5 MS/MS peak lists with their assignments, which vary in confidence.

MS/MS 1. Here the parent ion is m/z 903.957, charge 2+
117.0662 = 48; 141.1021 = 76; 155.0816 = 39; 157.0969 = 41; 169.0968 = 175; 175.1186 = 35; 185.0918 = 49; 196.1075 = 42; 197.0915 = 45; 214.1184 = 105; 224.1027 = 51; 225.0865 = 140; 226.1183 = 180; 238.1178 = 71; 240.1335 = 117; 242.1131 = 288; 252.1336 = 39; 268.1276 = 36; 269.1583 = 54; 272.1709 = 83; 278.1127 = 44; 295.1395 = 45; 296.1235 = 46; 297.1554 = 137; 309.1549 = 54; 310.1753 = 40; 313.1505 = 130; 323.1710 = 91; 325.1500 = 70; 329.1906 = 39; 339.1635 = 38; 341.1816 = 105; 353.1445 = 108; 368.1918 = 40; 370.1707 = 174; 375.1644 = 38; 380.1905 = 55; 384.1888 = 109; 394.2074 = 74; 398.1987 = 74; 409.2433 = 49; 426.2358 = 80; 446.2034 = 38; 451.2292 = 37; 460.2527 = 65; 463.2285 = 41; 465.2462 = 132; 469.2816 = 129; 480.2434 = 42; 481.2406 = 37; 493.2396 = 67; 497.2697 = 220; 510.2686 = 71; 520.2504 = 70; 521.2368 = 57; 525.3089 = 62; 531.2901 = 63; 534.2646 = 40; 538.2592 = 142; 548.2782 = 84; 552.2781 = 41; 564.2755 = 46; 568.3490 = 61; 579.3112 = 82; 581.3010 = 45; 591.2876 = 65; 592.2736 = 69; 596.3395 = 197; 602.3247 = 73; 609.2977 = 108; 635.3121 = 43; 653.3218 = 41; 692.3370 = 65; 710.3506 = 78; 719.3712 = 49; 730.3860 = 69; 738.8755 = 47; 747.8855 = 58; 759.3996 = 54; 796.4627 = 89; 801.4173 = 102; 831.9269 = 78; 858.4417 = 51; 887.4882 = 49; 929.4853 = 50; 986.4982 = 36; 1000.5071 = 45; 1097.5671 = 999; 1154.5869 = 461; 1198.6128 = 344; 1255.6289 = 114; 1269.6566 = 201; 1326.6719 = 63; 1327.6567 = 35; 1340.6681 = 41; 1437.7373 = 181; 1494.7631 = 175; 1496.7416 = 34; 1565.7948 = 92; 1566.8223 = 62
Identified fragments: 175.1186 y1 +R | 272.1709 y2 +P | 460.2527 y4 +ST | 531.2901 y5 +A | 602.3247 y6 +A | 730.3860 y7 +Q | 801.4173 y8 +A | 929.4853 y9 +Q | 465.2462 y9^2+ | 1000.5071 y10 +A | 1097.5671 y11 +P | 1198.6128 y12 +T | 1269.6566 y13 +A | 1340.6681 y14 +A | 1437.7373 y15 +P | 719.3712 y15^2+ | 1494.7631 y16 +G | 747.8855 y16^2+ | 1565.7948 y17 +A | 831.9269 y18^2+ +P | 242.1131 b2 +(cam)-SP | 313.1505 b3 +A | 370.1707 b4 +G | 538.2592 b6 +PA | 609.2977 b7 +A | 710.3506 b8 +T | 738.8755 y16-18^2+ | 224.1027 b2-18 | 295.1395 b3-18 | 520.2504 b6-18 | 591.2876 b7-18 | 692.3370 b8-18 | 117.0662 a1 | 214.1184 a2 | 510.2686 a6 | 581.3010 a7 | 141.1021 internal PA-28 | 155.0816 internal GP | 169.0968 internal PA | 226.1183 internal PAG | 240.1335 internal PAA | 297.1554 internal PAQ | 323.1710 internal PAGP | 341.1816 internal PAAT | 368.1918 internal PAQA | 394.2074 internal PAGPA
Sequence: (cam)-SPAGPAATPAQAQAASTPR, 70%

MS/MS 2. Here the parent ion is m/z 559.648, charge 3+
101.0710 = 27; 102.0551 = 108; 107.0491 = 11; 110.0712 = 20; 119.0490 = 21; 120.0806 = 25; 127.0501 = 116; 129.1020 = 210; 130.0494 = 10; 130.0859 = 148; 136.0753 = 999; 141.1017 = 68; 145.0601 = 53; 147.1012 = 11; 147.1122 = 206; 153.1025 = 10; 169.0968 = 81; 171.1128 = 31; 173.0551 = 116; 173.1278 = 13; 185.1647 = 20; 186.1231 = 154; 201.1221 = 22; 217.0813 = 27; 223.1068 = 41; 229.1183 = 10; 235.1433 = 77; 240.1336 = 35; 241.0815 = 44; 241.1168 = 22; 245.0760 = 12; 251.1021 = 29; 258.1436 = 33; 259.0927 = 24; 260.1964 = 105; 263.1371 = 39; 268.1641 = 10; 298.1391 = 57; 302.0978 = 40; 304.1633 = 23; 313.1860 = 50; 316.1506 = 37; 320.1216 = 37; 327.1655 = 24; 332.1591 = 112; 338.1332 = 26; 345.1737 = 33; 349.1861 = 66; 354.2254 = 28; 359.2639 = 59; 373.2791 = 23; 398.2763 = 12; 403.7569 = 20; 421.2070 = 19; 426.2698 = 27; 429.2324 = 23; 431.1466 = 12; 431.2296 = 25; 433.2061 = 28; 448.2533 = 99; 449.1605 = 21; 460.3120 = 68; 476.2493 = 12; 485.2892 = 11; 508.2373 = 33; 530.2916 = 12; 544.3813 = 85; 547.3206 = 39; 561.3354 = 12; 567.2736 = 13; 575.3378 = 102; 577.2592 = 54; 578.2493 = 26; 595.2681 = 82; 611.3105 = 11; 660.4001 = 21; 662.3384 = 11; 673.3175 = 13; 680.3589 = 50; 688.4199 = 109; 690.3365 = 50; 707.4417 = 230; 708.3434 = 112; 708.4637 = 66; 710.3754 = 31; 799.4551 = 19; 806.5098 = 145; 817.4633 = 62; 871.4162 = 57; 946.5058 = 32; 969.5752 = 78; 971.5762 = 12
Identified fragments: 147.1122 y1 +K | 260.1964 y2 +L | 359.2639 y3 +V | 544.3813 y4 +K(cam) | 707.4417 y5 +Y | 354.2254 y5^2+ | 806.5098 y6 +V | 403.7569 y6^2+ | 969.5752 y7 +Y | 485.2892 y7^2+ | 258.1436 b2 +KE | 345.1737 b3 +S | 508.2373 b4 +Y | 595.2681 b5 +S | 298.1391 b5^2+ | 708.3434 b6 +I | 871.4162 b7 +Y | 567.2736 b9^2+ +VY | 129.1020 y1-18 | 130.0859 y1-17 | 240.1336 b2-18 | 241.1168 b2-17 | 327.1655 b3-18 | 577.2592 b5-18 | 578.2493 b5-17 | 690.3365 b6-18 | 680.3589 a6 | 173.1278 internal SI-28 | 201.1221 internal SI | 217.0813 internal ES | 223.1068 internal SY-28 | 235.1433 internal YV-28 | 251.1021 internal SY | 263.1371 internal YV | 320.1216 internal SYS-18 | 338.1332 internal SYS | 349.1861 internal YK(cam) | 398.2763 internal K(cam)VL | 448.2533 internal VYK(cam) | 547.3206 internal VYK(cam)V | 561.3354 internal YK(cam)VL | 102.0551 immonium E | 136.0753 immonium Y
Sequence: KESYSIYVYK(cam)VLK, 90%
Elemental formula: C80H125N17O22 | Share of listed intensity explained: 66% | Backbone bonds with an ion: 11 of 12

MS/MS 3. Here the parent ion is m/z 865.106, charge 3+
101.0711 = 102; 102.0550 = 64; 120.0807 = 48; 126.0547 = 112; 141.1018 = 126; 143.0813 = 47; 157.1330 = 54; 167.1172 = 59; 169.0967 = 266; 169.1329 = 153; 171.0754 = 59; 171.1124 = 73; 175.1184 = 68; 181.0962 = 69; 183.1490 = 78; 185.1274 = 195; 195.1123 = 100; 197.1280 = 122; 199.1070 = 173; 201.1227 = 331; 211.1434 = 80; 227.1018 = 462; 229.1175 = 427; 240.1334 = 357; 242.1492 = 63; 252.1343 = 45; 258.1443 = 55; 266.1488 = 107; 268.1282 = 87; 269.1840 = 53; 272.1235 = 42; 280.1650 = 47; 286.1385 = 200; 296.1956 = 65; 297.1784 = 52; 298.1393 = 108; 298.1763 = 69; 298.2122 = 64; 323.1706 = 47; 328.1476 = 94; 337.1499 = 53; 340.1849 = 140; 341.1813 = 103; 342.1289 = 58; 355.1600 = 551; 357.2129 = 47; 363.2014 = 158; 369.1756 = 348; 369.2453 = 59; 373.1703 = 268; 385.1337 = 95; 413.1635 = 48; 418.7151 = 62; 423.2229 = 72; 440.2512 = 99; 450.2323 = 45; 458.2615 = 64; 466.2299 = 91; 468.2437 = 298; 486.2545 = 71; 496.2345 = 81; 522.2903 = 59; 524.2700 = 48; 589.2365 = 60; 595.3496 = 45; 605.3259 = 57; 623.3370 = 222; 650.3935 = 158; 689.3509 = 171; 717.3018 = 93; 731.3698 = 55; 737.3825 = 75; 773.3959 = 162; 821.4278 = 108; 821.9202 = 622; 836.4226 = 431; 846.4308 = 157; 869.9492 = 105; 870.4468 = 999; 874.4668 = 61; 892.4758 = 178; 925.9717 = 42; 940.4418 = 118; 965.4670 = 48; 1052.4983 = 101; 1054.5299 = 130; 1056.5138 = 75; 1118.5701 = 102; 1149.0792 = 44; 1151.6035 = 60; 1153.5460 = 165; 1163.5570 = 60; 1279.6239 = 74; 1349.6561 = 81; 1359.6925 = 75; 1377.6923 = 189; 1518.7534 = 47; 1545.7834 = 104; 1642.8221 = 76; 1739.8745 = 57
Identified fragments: 185.1274 y1 +R(+10) | 650.3935 y5 | 1151.6035 y10 | 1377.6923 y12 +PE | 689.3509 y12^2+ | 1545.7834 y14 +PA | 773.3959 y14^2+ | 1642.8221 y15 +P | 821.9202 y15^2+ | 1739.8745 y16 +P | 870.4468 y16^2+ | 1054.5299 y20^2+ | 229.1175 b2 +DL | 286.1385 b3 +G | 373.1703 b4 +S | 486.2545 b5 +L | 167.1172 y1-18 | 524.2700 y9-17^2+ | 1359.6925 y12-18 | 268.1282 b3-18 | 355.1600 b4-18 | 468.2437 b5-18 | 201.1227 a2 | 258.1443 a3 | 458.2615 a5 | 141.1018 internal PA-28 | 143.0813 internal AA | 169.0967 internal PA | 171.1124 internal LG | 183.1490 internal LP-28 | 195.1123 internal PP | 199.1070 internal EP-28 | 211.1434 internal LP | 227.1018 internal EP | 240.1334 internal PAA | 266.1488 internal PPA | 272.1235 internal AAE | 280.1650 internal SLP-18 | 298.1393 internal AEP | 298.1763 internal SLP | 363.2014 internal PPPA | 369.1756 internal PAAE | 466.2299 internal PAAEP | 102.0550 immonium E
Sequence: DLGSLPAAEPPPAPESGLEDK(+8)LSER(+10), 90%
Elemental formula: C99[13C]12H179N23[15N]6O41 | Share of listed intensity explained: 63% | Backbone bonds with an ion: 11 of 24

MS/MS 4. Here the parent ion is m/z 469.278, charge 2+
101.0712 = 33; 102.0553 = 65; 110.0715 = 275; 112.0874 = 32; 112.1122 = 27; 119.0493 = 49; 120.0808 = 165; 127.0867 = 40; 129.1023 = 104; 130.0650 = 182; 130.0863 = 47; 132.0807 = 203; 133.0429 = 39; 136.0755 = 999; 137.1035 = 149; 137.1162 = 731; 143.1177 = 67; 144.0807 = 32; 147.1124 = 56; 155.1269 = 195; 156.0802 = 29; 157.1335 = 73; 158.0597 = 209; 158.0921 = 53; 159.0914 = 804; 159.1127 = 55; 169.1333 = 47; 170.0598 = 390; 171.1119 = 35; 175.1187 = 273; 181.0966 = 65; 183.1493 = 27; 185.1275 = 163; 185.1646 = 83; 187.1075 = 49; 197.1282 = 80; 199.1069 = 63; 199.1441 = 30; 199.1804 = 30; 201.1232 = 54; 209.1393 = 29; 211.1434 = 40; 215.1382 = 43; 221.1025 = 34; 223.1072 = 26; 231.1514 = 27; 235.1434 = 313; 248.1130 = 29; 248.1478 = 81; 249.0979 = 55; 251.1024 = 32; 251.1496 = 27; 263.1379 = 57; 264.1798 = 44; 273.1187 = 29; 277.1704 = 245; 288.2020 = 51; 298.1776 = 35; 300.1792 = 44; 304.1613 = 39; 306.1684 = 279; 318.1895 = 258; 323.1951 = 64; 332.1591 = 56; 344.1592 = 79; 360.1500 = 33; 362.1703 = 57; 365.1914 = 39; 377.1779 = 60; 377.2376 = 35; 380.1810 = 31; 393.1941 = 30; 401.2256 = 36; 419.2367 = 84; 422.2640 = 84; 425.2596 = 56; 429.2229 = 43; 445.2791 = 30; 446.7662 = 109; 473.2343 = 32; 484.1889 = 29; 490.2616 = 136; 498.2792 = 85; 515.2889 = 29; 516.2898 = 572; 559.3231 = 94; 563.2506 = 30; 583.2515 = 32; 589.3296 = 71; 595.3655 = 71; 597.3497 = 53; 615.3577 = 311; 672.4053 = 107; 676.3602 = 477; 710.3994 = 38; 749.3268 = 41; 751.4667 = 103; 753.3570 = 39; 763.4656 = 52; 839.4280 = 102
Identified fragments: 155.1269 y1 +K(+8) | 318.1895 y2 +Y | 419.2367 y3 +T | 516.2898 y4 +P | 615.3577 y5 +V | 751.4667 y6 +K(+8) | 323.1951 b2 +WK(+8) | 422.2640 b3 +V | 137.1162 y1-18 | 300.1792 y2-18 | 401.2256 y3-18 | 498.2792 y4-18 | 597.3497 y5-18 | 306.1684 b2-17 | 298.1776 internal VPT | 344.1592 internal PTY-18 | 362.1703 internal PTY | 136.0755 immonium Y | 159.0914 immonium W
Sequence: WK(+8)VPTYK(+8), 99%
Elemental formula: C34[13C]12H68N6[15N]4O10 | Share of listed intensity explained: 43% | Backbone bonds with an ion: 6 of 6

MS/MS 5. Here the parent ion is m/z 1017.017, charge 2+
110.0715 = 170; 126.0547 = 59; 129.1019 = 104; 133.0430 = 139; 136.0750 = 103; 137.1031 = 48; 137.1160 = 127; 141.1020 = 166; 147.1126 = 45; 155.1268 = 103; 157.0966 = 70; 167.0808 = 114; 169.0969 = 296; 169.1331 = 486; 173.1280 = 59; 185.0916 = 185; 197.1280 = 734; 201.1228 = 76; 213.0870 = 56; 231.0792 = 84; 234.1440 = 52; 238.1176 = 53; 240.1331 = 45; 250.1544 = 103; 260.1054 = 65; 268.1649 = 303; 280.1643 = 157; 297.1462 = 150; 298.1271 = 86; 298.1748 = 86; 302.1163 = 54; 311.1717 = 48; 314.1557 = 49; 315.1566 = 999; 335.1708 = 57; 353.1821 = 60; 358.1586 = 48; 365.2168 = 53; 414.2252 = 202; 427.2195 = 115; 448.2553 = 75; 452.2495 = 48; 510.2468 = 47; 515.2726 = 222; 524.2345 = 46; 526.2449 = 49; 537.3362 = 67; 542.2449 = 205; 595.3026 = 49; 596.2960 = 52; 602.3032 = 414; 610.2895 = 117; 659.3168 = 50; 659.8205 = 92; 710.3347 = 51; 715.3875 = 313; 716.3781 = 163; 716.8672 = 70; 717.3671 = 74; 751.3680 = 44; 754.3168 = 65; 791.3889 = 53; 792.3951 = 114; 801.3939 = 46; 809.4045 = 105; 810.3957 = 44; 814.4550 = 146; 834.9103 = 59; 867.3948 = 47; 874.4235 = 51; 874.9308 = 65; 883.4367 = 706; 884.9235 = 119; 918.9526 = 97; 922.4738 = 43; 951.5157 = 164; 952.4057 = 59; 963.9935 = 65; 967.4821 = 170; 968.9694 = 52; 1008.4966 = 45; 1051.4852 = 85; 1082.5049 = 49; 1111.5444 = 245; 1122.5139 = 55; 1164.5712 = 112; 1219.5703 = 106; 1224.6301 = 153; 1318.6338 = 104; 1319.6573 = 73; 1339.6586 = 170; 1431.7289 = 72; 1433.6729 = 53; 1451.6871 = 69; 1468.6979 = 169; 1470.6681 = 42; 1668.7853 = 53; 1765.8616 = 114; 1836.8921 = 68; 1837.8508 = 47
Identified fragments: 155.1268 y1 +K(+8) | 315.1566 y2 +C(cam) | 414.2252 y3 +V | 515.2726 y4 +T | 602.3032 y5 +S | 715.3875 y6 +L | 814.4550 y7 +V | 951.5157 y8 +H | 1111.5444 y9 +C(cam) | 1224.6301 y10 +I | 1339.6586 y11 +D | 1468.6979 y12 +E | 791.3889 y13^2+ +I | 834.9103 y14^2+ +S | 1765.8616 y15 +P | 883.4367 y15^2+ | 1836.8921 y16 +A | 918.9526 y16^2+ | 967.4821 y17^2+ +P | 197.1280 b2 +VP | 268.1649 b3 +A | 365.2168 b4 +P | 452.2495 b5 +S | 809.4045 b8 +IED | 1082.5049 b10 +IC(cam) | 1219.5703 b11 +H | 610.2895 b11^2+ | 1318.6338 b12 +V | 659.8205 b12^2+ | 1431.7289 b13 +L | 137.1160 y1-18 | 297.1462 y2-18 | 298.1271 y2-17 | 874.4235 y15-18^2+ | 874.9308 y15-17^2+ | 250.1544 b3-18 | 801.3939 b15-18^2+ | 169.1331 a2 | 1008.4966 precursor-17^2+ | 141.1020 internal PA-28 | 157.0966 internal PS-28 | 167.0808 internal PS-18 | 169.0969 internal PA | 173.1280 internal SI-28 | 185.0916 internal PS | 201.1228 internal SI | 260.1054 internal VC(cam) | 280.1643 internal PSI-18 | 298.1748 internal PSI | 353.1821 internal PAPS | 358.1586 internal IED | 427.2195 internal PSIE | 510.2468 internal IC(cam)HV | 542.2449 internal PSIED | 595.3026 internal PAPSIE | 110.0715 immonium H | 133.0430 immonium C(cam)
Sequence: VPAPSIEDIC(cam)HVLSTVC(cam)K(+8), 99%
Elemental formula: C81[13C]6H145N21[15N]2O28S2 | Share of listed intensity explained: 77% | Backbone bonds with an ion: 17 of 17

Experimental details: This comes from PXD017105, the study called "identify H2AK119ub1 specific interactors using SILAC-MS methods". Sample species: Homo sapiens. The study seeks nuclear proteins that bind specifically to nucleosomes carrying H2A lysine 119 monoubiquitination. Immobilised unmodified H2A or H2AK119ub1 mononucleosomes were incubated with SILAC light or heavy 293T nuclear extracts, and the pull-downs were combined and analysed in forward and label-swapped reverse experiments, each in duplicate. Experimental condition: strain: HEK293T; material: nuclear extract pull-down; extract: mononucleosome pull-down, in-gel digest; bait: H2AK119ub1 mononucleosome and unmodified H2A mononucleosome mixed. Proteins were proteolysed with trypsin. The mass spectrometer used was Q Exactive, with HCD as the fragmentation method.